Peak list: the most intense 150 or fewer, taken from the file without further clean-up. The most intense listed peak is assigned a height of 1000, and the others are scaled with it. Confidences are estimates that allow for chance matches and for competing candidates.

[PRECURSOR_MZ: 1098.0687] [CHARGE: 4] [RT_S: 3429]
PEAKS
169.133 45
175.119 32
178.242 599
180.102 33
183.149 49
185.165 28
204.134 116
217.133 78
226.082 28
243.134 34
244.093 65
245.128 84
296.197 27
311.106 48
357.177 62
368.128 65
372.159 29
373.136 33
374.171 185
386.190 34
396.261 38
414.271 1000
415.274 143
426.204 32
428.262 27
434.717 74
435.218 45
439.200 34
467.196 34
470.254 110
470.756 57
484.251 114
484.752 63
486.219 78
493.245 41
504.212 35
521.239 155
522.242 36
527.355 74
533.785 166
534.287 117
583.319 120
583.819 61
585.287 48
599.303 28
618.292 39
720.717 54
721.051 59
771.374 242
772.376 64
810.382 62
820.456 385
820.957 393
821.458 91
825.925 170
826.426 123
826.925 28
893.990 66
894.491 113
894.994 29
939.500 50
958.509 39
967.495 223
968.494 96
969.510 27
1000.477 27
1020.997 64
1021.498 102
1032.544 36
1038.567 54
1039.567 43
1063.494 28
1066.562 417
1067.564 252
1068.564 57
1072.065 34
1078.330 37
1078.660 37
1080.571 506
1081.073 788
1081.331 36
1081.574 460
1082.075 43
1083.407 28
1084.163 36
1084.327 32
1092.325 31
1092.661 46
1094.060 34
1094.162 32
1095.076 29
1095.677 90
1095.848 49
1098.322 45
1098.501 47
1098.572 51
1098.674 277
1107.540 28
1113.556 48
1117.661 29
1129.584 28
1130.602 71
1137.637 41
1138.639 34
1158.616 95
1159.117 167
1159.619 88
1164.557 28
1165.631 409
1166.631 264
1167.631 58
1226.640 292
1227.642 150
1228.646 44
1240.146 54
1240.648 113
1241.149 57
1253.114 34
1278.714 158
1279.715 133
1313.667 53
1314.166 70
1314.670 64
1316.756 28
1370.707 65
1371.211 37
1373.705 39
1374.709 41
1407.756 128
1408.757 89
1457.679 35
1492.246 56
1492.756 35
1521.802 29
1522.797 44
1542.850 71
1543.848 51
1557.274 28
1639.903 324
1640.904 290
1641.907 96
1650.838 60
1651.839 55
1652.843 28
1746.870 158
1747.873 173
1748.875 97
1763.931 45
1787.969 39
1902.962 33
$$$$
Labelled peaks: 204.134 y2; 217.133 internal PF-CO; 226.082 internal EN-H2O; 243.134 internal LE; 244.093 internal EN; 245.128 internal PF; 296.197 internal PVV; 311.106 internal M[+15.9949]Y; 357.177 internal LEN; 368.128 internal M[+15.9949]YG; 373.136 internal ENE; 374.171 internal PFE; 386.190 b7^2; 396.261 y4-H2O; 414.271 y4; 415.274 y4 M+1; 426.204 b8-NH3^2; 428.262 b4; 434.717 b8^2; 435.218 b8^2 M+1; 467.196 internal M[+15.9949]YGV; 484.251 b9^2; 484.752 b9^2 M+1; 486.219 internal LENE; 504.212 internal NELM[+15.9949]; 521.239 internal PFEF; 522.242 internal PFEF M+1; 527.355 y5; 533.785 b10^2; 534.287 b10^2 M+1; 583.319 b11^2; 583.819 b11^2 M+1; 618.292 internal PFEFP; 720.717 y19^3; 721.051 y19^3 M+1; 771.374 b7; 772.376 b7 M+1; 820.456 y15^2; 820.957 y15^2 M+1; 821.458 y15^2 M+2; 825.925 b15^2; 826.426 b15^2 M+1; 826.925 b15^2 M+2; 893.990 y16^2; 894.491 y16^2 M+1; 894.994 y16^2 M+2; 939.500 a9; 958.509 y17^2; 967.495 b9; 968.494 b9 M+1; 1038.567 a10; 1039.567 a10 M+1; 1066.562 b10; 1067.564 b10 M+1; 1068.564 b10 M+2; 1072.065 y19-NH3^2; 1080.571 y19^2; 1081.073 y19^2 M+1; 1081.574 y19^2 M+2; 1082.075 y19^2 M+3; 1117.661 y10; 1137.637 a11; 1138.639 a11 M+1; 1158.616 y21^2; 1159.117 y21^2 M+1; 1159.619 y21^2 M+2; 1165.631 b11; 1166.631 b11 M+1; 1167.631 b11 M+2; 1240.146 y22^2; 1240.648 y22^2 M+1; 1241.149 y22^2 M+2; 1278.714 b12; 1279.715 b12 M+1; 1313.667 y23^2; 1314.166 y23^2 M+1; 1314.670 y23^2 M+2; 1316.756 y12; 1407.756 b13; 1408.757 b13 M+1; 1521.802 b14; 1522.797 b14 M+1; 1542.850 y14; 1543.848 y14 M+1; 1639.903 y15; 1640.904 y15 M+1; 1641.907 y15 M+2; 1650.838 b15; 1651.839 b15 M+1; 1652.843 b15 M+2; 1763.931 b16
Proposed peptides: {"SAIRDNNPVVVLENELM[+15.9949]YGVPFEFPPEAQSKDFLIPIGK": "99%"}
Mods: oxidation on M17
Mass error: +1.2 ppm
Matched intensity: 74%
Protein's organism: Homo sapiens
Neutral mass: 4388.246 Da

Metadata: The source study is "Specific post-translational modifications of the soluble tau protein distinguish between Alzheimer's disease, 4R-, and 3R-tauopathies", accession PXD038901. This sample is of Homo sapiens origin. Conditions of this sample: material: post mortem brain cortex. The protein sample was treated with trypsin for digestion. Precursors were fragmented using HCD; instrument: Orbitrap Fusion Lumos.